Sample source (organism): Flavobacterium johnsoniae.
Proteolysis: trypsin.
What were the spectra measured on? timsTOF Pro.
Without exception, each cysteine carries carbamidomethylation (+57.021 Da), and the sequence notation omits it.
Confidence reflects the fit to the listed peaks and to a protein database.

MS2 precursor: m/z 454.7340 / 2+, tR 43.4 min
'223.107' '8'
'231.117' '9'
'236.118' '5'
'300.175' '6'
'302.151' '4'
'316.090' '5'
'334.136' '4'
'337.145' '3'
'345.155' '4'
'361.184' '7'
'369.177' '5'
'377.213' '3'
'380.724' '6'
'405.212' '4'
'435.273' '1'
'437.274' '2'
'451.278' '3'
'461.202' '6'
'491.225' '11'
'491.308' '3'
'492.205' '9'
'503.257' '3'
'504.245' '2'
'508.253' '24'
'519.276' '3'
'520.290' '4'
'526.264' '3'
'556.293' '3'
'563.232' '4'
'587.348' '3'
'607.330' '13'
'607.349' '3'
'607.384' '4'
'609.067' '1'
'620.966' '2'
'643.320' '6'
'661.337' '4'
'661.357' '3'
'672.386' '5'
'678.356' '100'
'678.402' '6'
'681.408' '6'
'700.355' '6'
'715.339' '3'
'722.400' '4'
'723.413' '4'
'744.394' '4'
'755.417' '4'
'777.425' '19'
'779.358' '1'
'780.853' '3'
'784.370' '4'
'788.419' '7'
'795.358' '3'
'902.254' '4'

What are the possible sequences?
MVAVFGER (99%)

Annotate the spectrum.
| m/z | ion |
|---|---|
| 231.117 | b2 |
| 302.151 | b3 |
| 361.184 | y3 |
| 491.225 | y4-NH3 |
| 508.253 | y4 |
| 607.330 | y5 |
| 661.337 | y6-NH3 |
| 678.356 | y6 |
| 777.425 | y7 |

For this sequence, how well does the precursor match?
Theory gives m/z 454.7366; the error is then -5.6 ppm.

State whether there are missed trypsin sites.
No.